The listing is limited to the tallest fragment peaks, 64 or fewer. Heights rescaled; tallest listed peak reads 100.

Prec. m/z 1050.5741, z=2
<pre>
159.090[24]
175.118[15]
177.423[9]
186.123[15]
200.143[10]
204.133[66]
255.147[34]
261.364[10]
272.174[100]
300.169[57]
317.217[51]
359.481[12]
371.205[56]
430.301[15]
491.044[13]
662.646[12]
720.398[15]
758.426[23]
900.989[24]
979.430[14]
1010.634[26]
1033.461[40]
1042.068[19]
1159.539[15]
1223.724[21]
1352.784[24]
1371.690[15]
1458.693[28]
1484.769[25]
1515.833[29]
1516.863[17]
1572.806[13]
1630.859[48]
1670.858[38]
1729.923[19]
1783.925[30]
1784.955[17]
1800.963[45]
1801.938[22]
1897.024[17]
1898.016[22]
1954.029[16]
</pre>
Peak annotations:
| m/z | ion |
|---|---|
| 204.13 | y2 +GK |
| 317.22 | y3 +L |
| 430.30 | y4 +L |
| 1010.63 | y9 |
| 1223.72 | y11 +NV |
| 1352.78 | y12 +E |
| 1515.83 | y13 +Y |
| 758.43 | y13^2 |
| 1630.86 | y14 +D |
| 1729.92 | y15 +V |
| 1800.96 | y16 +A |
| 900.99 | y16^2 |
| 300.17 | b2 +WL |
| 371.21 | b3 +A |
| 1458.69 | b12 |
| 1670.86 | b14 +IV |
| 1783.93 | b15 +L |
| 1897.02 | b16 +L |
| 1954.03 | b17 +G |
| 186.12 | y2-H2O |
| 272.17 | a2 |
| 1042.07 | p-NH3^2 |
| 159.09 | imm W |
| 1898.02 | b16 isotope |
Proposed peptide: WLAVDYENVRPDIVLLGK
Match confidence: confident
Modified residues: none
Elemental formula: C98H154N24O27
Theoretical neutral mass: 2099.1415 Da
Precursor error: -3.7 ppm
Matched intensity: 73%
Bond coverage: 12 of 17
Protein's organism: Homo sapiens
Measured neutral mass: 2099.134 Da

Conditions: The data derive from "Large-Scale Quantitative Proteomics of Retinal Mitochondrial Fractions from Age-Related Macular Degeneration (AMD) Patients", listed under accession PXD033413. This sample is of Homo sapiens origin. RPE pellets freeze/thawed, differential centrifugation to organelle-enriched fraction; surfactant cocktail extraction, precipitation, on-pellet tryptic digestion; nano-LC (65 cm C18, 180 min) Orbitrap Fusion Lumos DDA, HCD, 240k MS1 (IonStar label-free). The sample: material: retinal pigment epithelium, organelle-enriched fraction; clinical group: early AMD (Minnesota Grading System stage 2). The proteins were cleaved with trypsin. Recorded on Orbitrap Fusion Lumos.